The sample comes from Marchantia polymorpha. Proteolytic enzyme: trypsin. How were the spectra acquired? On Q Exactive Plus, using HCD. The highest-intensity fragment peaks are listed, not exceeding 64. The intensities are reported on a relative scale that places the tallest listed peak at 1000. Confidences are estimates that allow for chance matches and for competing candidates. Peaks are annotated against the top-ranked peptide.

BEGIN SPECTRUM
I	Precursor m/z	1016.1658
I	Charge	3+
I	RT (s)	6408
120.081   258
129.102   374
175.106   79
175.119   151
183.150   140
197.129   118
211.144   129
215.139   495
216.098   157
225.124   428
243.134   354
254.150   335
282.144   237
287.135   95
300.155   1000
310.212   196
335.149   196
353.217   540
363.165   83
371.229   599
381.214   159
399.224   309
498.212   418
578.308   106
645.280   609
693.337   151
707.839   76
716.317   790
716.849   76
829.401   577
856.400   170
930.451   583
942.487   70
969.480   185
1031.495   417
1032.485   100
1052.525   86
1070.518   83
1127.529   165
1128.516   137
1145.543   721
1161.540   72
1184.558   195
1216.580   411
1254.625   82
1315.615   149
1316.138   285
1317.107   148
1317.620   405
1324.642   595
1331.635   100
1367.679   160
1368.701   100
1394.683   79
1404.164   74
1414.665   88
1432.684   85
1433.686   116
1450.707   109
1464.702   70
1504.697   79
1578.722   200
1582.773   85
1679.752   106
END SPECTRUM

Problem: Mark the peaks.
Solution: 175.119 y1 +R | 335.149 y2 +C[Carbamidomethyl] | 498.212 y3 +Y | 645.280 y4 +F | 716.317 y5 +A | 829.401 y6 +L | 930.451 y7 +T | 1031.495 y8 +T | 1145.543 y9 +N | 1216.580 y10 +A | 1317.620 y11 +T | 1464.702 y12 +F | 1578.722 y14 +GG | 1324.642 y23^2+ | 243.134 b2 +EL | 300.155 b3 +G | 399.224 b4 +V | 1254.625 b11 | 1582.773 b15 | 1127.529 y9-18 | 1128.516 y9-17 | 1504.697 y13-17 | 1315.615 y23-18^2+ | 1450.707 y26-17^2+ | 225.124 b2-18 | 282.144 b3-18 | 381.214 b4-18 | 215.139 a2 | 371.229 a4 | 183.150 internal-PI-28 | 197.129 internal-VP | 211.144 internal-PI | 216.098 internal-NT | 254.150 internal-GVP | 287.135 internal-TAN | 310.212 internal-VPI | 363.165 internal-TGGF | 578.308 internal-PIVMH | 693.337 internal-PIVMHD | 120.081 imm F

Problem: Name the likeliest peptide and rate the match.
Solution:
1) ELGVPIVMHDYLTGGFTANTTLAFYC[Carbamidomethyl]R [99%]

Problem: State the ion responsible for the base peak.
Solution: The peak at m/z 300.155 belongs to b3, i.e. the first 3 residues (ELG), charge 1+.

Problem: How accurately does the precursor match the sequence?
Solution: The computed m/z is 1016.1649; the error is therefore +0.9 ppm.

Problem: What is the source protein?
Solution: Ribulose bisphosphate carboxylase large chain (rbcL, X2KVH6), residues 259 to 285.